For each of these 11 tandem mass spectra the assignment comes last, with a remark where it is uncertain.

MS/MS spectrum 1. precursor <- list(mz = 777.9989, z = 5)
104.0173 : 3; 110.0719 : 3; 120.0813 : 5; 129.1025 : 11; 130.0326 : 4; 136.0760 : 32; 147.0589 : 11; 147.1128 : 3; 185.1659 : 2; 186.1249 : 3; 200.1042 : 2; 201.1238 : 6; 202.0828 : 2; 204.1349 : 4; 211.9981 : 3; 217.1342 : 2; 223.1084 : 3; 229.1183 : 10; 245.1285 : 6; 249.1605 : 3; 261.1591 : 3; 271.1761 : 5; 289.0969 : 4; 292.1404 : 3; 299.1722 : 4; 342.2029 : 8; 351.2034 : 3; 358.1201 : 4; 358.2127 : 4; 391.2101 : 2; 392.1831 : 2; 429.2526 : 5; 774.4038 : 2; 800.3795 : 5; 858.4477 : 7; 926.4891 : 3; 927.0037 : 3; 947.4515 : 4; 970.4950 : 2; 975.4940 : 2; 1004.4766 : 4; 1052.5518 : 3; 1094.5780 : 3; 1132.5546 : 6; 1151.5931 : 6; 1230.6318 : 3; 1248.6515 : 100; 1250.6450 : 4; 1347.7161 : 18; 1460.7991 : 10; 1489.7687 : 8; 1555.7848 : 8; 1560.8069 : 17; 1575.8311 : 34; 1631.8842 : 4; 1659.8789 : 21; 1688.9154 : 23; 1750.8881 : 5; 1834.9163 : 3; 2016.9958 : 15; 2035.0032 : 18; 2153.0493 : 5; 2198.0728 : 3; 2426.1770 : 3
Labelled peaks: 147.11 (y1 +K); 204.13 (y2 +G); 351.20 (y3 +F); 858.45 (y7); 1094.58 (y9 +HV); 1151.59 (y10 +G); 1248.65 (y11 +P); 1347.72 (y12 +V); 1460.80 (y13 +I); 1575.83 (y14 +D); 1688.92 (y15 +I); 926.49 (y16++ +Y); 200.10 (b3 +AAG); 299.17 (b4 +V); 800.38 (b8); 947.45 (b9 +F); 1004.48 (b10 +G); 1132.55 (b11 +K); 1489.77 (b14 +PFI); 1560.81 (b15 +A); 1659.88 (b16 +V); 2035.00 (b19 +C[+71.0371]NS); 2198.07 (b20 +Y); 2426.18 (b22 +ID); 129.10 (y1-H2O); 186.12 (y2-H2O); 1230.63 (y11-H2O); 392.18 (b8-NH3++); 2017.00 (b19-H2O); 271.18 (a4); 1631.88 (a16); 774.40 (parent-H2O^5); 201.12 (internal ID-CO); 202.08 (internal NS); 217.13 (internal PF-CO); 229.12 (internal ID); 245.13 (internal PF); 261.16 (internal FI); 289.10 (internal C[+71.0371]N); 292.14 (internal PGH); 342.20 (internal IDI); 358.21 (internal PFI); 391.21 (internal VPGH); 429.25 (internal PFIA); 110.07 (imm(H)); 120.08 (imm(F)); 136.08 (imm(Y))
Interpretation: AAGVKEEDFGKPFIAVC[+71.0371]NSYIDIVPGHVHLQEFGK
Match probability: 0.90

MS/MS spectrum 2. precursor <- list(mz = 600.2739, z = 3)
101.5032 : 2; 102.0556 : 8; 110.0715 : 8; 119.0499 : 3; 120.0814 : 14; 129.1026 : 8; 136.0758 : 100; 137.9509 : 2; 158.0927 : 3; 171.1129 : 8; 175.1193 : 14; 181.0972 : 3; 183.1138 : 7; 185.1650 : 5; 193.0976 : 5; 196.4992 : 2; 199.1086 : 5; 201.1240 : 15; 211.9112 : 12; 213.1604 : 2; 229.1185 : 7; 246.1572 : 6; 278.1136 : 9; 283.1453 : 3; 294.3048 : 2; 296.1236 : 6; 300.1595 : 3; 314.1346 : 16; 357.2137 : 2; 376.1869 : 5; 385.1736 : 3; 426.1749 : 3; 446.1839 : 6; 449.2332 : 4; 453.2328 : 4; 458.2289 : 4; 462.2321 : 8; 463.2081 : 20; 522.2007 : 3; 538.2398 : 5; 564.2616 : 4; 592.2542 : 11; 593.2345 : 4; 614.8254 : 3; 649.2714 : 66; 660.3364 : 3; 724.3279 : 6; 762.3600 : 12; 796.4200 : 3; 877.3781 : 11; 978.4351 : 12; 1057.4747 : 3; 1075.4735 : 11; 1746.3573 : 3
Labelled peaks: 175.12 (y1 +R); 463.21 (y3 +NC[+71.0371]); 592.25 (y4 +E); 649.27 (y5 +G); 762.36 (y6 +L); 877.38 (y7 +D); 978.44 (y8 +T); 1075.47 (y9 +P); 538.24 (y9++); 278.11 (b3 +GGY); 724.33 (b7); 158.09 (y1-NH3); 446.18 (y3-NH3); 1057.47 (y9-H2O); 522.20 (b5-H2O); 171.11 (internal LG); 181.10 (internal PT-H2O); 199.11 (internal PT); 201.12 (internal DL-CO); 229.12 (internal DL); 296.12 (internal PTD-H2O); 314.13 (internal PTD); 376.19 (internal FDL); 385.17 (internal APTD); 102.06 (imm(E)); 120.08 (imm(F)); 136.08 (imm(Y))
Interpretation: GGYFDLAPTDLGENC[+71.0371]R
Match probability: 0.90

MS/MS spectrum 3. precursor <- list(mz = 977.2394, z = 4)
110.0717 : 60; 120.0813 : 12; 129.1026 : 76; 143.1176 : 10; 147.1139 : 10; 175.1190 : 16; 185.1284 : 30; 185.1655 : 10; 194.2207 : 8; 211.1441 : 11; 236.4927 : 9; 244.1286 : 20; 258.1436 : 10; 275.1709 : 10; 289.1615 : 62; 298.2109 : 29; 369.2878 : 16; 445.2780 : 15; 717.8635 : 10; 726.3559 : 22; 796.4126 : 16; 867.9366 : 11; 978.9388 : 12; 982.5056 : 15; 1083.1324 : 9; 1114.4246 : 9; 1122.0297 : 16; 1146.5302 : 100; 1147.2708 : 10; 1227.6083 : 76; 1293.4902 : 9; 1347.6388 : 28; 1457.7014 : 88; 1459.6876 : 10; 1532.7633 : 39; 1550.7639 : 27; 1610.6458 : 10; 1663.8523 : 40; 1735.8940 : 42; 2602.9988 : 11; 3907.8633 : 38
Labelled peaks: 175.12 (y1 +R); 289.16 (y2 +N); 1146.53 (y9); 1457.70 (y12 +PLT); 1122.03 (y19++); 1227.61 (b11); 726.36 (b13++ +HS); 1550.76 (b14 +V); 1663.85 (b15 +I); 867.94 (b16++ +A); 1347.64 (b12-NH3); 1532.76 (b14-H2O); 185.13 (internal IA); 211.14 (internal PL); 244.13 (internal DK); 298.21 (internal IAI); 110.07 (imm(H)); 120.08 (imm(F))
Interpretation: RISFISFSSAMHSVIAIDENDKPLTPC[+71.0371]ITWADNR
Match probability: 0.90

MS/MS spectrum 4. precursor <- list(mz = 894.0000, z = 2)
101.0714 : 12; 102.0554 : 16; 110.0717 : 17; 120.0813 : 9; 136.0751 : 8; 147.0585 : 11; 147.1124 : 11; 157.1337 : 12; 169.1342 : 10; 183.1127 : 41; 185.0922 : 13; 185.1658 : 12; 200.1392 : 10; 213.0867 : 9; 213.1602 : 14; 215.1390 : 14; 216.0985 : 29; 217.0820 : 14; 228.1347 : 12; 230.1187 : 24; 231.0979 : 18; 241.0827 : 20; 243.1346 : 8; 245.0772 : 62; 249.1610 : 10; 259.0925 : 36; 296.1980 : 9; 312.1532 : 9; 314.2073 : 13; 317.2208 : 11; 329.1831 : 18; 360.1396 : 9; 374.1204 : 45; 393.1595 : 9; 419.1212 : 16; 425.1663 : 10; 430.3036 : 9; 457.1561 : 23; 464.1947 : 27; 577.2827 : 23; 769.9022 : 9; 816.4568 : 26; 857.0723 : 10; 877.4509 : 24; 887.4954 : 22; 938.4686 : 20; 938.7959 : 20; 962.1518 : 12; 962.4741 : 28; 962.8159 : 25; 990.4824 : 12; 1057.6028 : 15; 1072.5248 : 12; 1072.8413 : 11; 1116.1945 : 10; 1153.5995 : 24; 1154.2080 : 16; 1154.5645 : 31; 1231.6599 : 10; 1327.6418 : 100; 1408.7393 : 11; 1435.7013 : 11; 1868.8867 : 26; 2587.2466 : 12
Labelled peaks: 147.11 (y1 +K); 317.22 (y3 +GL); 816.46 (y8); 887.50 (y9 +A); 1057.60 (y11 +GI); 1231.66 (y13 +SS); 213.16 (b2 +IV); 314.21 (b3 +T); 296.20 (b3-H2O); 185.17 (a2); 102.06 (imm(E))
Interpretation: IVTIESSGIAPAVMTGLK
Match probability: 0.90
Monoisotopic mass: 1785.9910 Da | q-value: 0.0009

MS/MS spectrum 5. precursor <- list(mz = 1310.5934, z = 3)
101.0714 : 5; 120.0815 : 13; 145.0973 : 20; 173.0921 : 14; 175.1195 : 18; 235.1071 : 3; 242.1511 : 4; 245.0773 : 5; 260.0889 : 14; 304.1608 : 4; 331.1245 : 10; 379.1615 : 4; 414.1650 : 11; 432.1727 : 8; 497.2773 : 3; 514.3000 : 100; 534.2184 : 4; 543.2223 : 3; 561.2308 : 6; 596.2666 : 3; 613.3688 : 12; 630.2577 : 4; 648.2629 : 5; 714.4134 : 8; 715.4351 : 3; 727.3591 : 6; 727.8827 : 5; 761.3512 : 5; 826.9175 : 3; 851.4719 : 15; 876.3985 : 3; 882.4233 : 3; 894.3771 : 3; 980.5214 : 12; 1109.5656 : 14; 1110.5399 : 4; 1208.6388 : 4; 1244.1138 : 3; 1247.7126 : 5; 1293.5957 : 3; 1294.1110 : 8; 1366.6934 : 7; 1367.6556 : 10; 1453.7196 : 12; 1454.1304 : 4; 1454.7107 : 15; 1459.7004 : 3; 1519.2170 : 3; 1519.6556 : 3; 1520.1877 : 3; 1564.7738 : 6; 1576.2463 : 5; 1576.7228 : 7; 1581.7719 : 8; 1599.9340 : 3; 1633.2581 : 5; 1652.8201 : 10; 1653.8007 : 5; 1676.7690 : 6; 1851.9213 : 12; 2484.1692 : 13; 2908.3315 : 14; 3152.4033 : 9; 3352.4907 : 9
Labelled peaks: 175.12 (y1 +R); 304.16 (y2 +E); 514.30 (y4 +PI); 613.37 (y5 +V); 714.41 (y6 +T); 851.47 (y7 +H); 980.52 (y8 +E); 1109.57 (y9 +E); 1208.64 (y10 +V); 1366.69 (y12 +GT); 1453.72 (y13 +S); 727.36 (y13++); 1581.77 (y14 +Q); 1652.82 (y15 +A); 826.92 (y15++); 1851.92 (y17 +AQ); 1293.60 (y23++); 173.09 (b2 +TA); 432.17 (b5 +SGD); 894.38 (b9); 497.28 (y4-NH3); 1564.77 (y14-NH3); 882.42 (y16-NH3++); 414.17 (b5-H2O); 561.23 (b6-H2O); 648.26 (b7-H2O); 761.35 (b8-H2O); 145.10 (a2); 235.11 (internal FS); 245.08 (internal DE); 260.09 (internal SGD); 331.12 (internal ASGD); 101.07 (imm(Q)); 120.08 (imm(F)); 1454.71 (y13 isotope)
Interpretation: TASGDFSLDEC[+71.0371]FTFDELEAQAQSGTVEEHTVPIER
Match probability: 0.90

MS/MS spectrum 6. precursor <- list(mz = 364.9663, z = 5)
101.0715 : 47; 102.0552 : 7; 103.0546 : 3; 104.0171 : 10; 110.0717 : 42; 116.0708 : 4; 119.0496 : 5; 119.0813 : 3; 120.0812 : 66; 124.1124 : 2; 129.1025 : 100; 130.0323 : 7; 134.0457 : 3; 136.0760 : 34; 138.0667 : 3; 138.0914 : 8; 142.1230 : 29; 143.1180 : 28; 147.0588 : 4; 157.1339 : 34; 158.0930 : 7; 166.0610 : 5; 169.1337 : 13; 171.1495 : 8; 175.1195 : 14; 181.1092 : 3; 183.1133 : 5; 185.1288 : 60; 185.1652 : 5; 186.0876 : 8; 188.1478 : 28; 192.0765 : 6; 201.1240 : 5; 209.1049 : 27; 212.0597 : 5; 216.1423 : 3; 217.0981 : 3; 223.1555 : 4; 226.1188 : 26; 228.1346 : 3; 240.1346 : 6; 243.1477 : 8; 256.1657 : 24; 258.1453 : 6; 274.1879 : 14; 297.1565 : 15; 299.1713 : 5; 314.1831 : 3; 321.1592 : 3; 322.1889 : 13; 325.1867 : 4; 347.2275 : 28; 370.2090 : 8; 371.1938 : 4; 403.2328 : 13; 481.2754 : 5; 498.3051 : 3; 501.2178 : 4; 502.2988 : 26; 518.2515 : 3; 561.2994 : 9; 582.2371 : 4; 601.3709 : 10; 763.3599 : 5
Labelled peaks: 561.30 (y4); 763.36 (y6 +SD); 209.10 (b2 +AH); 322.19 (b3 +L); 129.10 (y1-H2O); 258.15 (y2-H2O); 181.11 (a2); 102.06 (imm(E)); 110.07 (imm(H)); 120.08 (imm(F)); 136.08 (imm(Y))
Interpretation: AHLYC[+71.0371]DFHSDEREK
Match probability: 0.90

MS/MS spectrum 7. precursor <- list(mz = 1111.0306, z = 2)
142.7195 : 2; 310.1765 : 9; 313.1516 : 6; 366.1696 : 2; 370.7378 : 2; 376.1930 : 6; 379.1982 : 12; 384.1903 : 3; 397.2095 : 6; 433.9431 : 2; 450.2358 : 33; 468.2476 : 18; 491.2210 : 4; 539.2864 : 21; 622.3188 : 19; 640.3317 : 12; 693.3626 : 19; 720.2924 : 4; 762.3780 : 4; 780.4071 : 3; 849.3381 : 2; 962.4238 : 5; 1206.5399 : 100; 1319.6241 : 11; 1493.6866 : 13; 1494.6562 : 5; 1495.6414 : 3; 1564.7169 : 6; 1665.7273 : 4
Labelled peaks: 376.19 (y3 +SNR); 491.22 (y4 +D); 720.29 (y6 +ND); 849.34 (y7 +E); 962.42 (y8 +L); 1206.54 (y10 +PF); 1319.62 (y11 +I); 1493.69 (y12 +C[+71.0371]); 1564.72 (y13 +A); 1665.73 (y14 +T); 310.18 (b3-NH3); 397.21 (b4-NH3); 468.25 (b5-NH3); 539.29 (b6-NH3); 640.33 (b7-NH3)
Interpretation: QVVSAATAC[+71.0371]IPFLENDDSNR
Match probability: 0.90

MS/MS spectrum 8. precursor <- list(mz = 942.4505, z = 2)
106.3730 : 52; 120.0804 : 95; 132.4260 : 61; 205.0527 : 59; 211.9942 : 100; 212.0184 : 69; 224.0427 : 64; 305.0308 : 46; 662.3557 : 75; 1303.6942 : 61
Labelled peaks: 662.36 (y6); 1303.69 (y13); 120.08 (imm(F))
Interpretation: TTGC[+71.0371]M[+15.9949]ITVDGGVPAAFTR
Match probability: 0.60

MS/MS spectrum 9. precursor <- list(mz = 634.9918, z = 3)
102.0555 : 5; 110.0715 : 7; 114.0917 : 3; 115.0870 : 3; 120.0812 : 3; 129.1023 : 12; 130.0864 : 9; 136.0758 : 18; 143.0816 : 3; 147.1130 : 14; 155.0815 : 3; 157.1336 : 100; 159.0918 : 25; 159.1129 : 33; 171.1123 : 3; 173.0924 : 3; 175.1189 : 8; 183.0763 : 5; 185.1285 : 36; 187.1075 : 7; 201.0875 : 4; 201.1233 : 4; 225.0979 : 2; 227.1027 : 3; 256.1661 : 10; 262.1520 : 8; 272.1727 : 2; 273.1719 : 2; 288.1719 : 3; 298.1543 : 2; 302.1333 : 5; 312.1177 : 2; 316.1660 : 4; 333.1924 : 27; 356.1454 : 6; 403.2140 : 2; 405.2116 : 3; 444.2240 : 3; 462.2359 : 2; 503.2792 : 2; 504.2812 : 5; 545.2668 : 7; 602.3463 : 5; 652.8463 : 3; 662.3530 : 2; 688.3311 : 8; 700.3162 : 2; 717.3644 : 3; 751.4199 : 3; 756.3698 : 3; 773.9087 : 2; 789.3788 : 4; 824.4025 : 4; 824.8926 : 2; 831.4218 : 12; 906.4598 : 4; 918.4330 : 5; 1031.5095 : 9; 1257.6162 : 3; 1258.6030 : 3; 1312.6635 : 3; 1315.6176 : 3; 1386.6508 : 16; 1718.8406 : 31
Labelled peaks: 147.11 (y1 +K); 333.19 (y2 +W); 462.24 (y3 +E); 688.33 (y5 +PE); 824.40 (y13++); 1718.84 (y14 +A); 185.13 (b2 +AI); 256.17 (b3 +A); 129.10 (y1-H2O); 130.09 (y1-NH3); 316.17 (y2-NH3); 444.22 (y3-H2O); 157.13 (a2); 115.09 (internal AA-CO); 143.08 (internal AA); 227.10 (internal PE); 356.15 (internal PEE); 102.06 (imm(E)); 136.08 (imm(Y)); 159.09 (imm(W))
Interpretation: AIAAYTPREELPEEWK
Match probability: 0.90
Monoisotopic mass: 1901.9523 Da | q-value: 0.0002

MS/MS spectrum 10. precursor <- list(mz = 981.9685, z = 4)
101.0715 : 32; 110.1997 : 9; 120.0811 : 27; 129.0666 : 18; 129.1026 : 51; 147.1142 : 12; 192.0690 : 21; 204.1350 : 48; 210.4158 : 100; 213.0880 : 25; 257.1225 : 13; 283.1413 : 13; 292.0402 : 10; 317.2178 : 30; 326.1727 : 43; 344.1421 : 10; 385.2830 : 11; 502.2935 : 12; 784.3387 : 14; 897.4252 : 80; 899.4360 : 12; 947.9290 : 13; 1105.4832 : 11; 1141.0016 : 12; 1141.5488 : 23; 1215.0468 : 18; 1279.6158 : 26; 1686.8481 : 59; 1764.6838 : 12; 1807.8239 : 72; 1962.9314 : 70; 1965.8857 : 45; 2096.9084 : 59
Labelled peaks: 147.11 (y1 +K); 204.14 (y2 +G); 317.22 (y3 +L); 502.29 (y5 +GQ); 1279.62 (y12); 2096.91 (y20); 1105.48 (y21++ +L); 1141.00 (y22++ +A); 129.07 (b2 +GA); 257.12 (b3 +Q); 784.34 (b8); 897.43 (b9 +I); 129.10 (y1-H2O); 101.07 (a2); 1962.93 (parent++); 283.14 (internal PAN); 326.17 (internal PDL); 120.08 (imm(F))
Interpretation: GAQTASHMIKPDLFFALDASPANDM[Oxidation]SGDKNEFGQLGK
Match probability: 0.75
Alternatives: GAQTASHM[Oxidation]IKPDLFFALDASPANDMSGDKNEFGQLGK - 0.10

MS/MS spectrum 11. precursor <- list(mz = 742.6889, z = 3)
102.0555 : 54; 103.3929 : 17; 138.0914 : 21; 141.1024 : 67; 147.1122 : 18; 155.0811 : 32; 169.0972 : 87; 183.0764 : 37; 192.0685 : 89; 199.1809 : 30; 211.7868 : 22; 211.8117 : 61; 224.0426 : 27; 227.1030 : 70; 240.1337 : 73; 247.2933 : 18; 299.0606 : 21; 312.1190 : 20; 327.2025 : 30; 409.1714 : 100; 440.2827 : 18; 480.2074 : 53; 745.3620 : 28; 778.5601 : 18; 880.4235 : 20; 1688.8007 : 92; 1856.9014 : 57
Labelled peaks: none made
Interpretation: unassigned

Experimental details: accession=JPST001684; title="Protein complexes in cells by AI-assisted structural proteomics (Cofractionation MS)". Species: Bacillus subtilis subsp. subtilis str. 168. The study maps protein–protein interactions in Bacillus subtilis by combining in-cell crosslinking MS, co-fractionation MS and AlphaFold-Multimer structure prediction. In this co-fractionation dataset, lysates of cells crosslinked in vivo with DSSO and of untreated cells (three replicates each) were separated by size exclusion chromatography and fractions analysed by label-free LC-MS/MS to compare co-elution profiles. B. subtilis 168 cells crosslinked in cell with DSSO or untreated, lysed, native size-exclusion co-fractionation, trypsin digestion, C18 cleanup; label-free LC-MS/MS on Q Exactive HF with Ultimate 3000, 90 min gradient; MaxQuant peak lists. Proteolytic enzyme: trypsin.